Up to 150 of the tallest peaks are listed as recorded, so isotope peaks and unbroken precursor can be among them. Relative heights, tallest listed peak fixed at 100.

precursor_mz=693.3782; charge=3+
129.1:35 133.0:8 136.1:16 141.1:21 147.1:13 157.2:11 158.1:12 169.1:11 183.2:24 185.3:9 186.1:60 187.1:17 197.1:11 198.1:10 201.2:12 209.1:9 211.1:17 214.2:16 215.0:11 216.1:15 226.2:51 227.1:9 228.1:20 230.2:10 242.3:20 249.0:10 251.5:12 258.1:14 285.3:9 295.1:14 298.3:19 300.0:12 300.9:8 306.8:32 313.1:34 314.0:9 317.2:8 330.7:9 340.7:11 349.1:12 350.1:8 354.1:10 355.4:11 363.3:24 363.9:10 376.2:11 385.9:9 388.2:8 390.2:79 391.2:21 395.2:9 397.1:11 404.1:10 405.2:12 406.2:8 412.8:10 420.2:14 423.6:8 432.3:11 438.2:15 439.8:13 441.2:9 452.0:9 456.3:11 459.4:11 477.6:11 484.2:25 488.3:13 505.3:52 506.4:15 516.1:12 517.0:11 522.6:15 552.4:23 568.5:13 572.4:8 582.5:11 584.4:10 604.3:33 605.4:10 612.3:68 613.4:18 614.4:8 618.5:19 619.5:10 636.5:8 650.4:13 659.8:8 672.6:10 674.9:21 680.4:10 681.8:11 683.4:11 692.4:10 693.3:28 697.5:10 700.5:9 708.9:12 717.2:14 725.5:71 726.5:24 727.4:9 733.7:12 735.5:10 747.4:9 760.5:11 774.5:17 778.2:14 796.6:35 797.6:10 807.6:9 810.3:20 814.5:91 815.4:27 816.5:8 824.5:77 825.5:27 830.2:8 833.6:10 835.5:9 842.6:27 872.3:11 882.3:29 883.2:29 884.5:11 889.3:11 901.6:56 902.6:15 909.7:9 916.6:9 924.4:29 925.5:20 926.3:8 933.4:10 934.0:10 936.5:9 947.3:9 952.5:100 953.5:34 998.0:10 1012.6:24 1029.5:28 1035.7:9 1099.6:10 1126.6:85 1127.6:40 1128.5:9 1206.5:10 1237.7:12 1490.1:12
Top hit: RQAQQIVQPQSPLVDSQR
Estimated confidence: near certain, 99%
Mods: none
Formula: C87H148N30O29
Calculated mass: 2077.1028 Da
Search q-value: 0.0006
Neutral mass: 2077.113 Da
Order not shown by the fragments: R1-Q4, P12-L13, S16-R18
Peaks accounted for:
129.1,a1
158.1,y1-17
285.3,b2 or y2-18
306.8,b5^2+
363.3,b6^2+
390.2,y3
391.2,y3 isotope
412.8,b7^2+
484.2,b4
488.3,y4-17
505.3,y4
506.4,y4 isotope
604.3,y5
605.4,y5 isotope
612.3,b5
613.4,b5 isotope
725.5,b6
726.5,b6 isotope
814.5,y7
815.4,y7 isotope
824.5,b7
825.5,b7 isotope
901.6,y8
902.6,y8 isotope
952.5,b8 or b17^2+
1029.5,y9
1126.6,y10
1127.6,y10 isotope

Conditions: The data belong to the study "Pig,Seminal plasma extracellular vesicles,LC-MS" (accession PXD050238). Species: Sus scrofa domesticus. Sample conditions: strain: Yorkshire; material: seminal plasma extracellular vesicles; extract: ultracentrifugation-isolated vesicles, urea lysis, FASP trypsin digest. Proteolysis: trypsin. MS2 spectra: HCD, acquired on Orbitrap Fusion. Fragments were measured at unit resolution, so match them within 0.5 m/z.